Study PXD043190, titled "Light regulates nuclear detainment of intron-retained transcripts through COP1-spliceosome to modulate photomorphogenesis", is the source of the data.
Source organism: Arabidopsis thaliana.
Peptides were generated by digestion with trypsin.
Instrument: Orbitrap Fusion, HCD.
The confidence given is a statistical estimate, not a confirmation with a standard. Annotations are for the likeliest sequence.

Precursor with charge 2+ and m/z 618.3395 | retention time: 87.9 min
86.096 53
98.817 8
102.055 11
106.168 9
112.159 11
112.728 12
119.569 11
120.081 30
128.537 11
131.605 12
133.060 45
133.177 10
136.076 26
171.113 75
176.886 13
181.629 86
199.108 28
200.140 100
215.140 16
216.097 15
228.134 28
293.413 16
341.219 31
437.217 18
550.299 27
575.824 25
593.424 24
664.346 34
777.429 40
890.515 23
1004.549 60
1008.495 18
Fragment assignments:
a_2 200.140
b_9 1004.549
imm. L/I 86.096
y_1 133.060
b_7 777.429
b_6 664.346
b_3 341.219
b_2 228.134
b_8 890.515
internal LADH 437.217
Leading candidate: NLLADHILNVN (high)
Modified residues: none; Formula: C54H90N16O17; Matched intensity: 47%; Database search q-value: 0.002; Observed mass: 1234.664 Da; Specificity: one end was not made by the enzyme